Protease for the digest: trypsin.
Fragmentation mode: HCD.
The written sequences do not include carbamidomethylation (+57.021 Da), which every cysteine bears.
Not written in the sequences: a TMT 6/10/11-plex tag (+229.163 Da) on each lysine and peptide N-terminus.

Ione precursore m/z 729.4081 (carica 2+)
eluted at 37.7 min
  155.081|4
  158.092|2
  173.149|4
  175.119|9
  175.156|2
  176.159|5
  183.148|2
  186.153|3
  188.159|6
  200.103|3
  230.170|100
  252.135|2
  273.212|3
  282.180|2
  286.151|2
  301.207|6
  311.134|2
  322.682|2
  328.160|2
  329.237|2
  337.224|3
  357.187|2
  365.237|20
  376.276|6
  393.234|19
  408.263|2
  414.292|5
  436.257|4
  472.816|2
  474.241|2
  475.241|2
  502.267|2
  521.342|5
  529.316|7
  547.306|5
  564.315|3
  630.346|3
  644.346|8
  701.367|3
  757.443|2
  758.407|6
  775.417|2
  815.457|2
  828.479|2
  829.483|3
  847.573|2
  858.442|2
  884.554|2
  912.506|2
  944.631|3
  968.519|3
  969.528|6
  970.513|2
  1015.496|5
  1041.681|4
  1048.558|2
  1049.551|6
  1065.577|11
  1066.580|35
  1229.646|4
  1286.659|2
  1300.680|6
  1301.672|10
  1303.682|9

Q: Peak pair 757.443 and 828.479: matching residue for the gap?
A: The spacing of 71.036 matches alanine (A), whose residue mass is 71.037.

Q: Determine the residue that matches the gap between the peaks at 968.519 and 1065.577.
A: A difference of 97.058 is observed; it matches proline (P), residue mass 97.053.

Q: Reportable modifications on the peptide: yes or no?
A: The answer is no.

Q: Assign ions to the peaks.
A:
- 158.092: y1-NH3+
- 175.119: y1+
- 230.170: whole tag
- 252.135: internal PGP
- 282.180: internal PLA
- 286.151: y2-NH3+
- 328.160: internal AQQ
- 357.187: y3-NH3+
- 365.237: a1+
- 393.234: b1+
- 436.257: internal PGPLA
- 502.267: y4+
- 547.306: b3+
- 564.315: internal PGPLAQ
- 701.367: y6+
- 757.443: b5+
- 828.479: b6+
- 968.519: y9+
- 1048.558: y10-NH3+
- 1065.577: y10+
- 1066.580: b8-H2O+

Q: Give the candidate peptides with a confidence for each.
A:
* YPGPLAQQAQR, 99%

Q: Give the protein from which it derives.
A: ELAV-like protein 2 (ELAVL2, Q12926, Homo sapiens), residues 226 to 236 (other genes whose proteins hold it: 1).

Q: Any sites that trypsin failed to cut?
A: No, none.

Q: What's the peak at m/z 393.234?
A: Ion b1+ is the peak at m/z 393.234: the first residue (Y), charge 1+.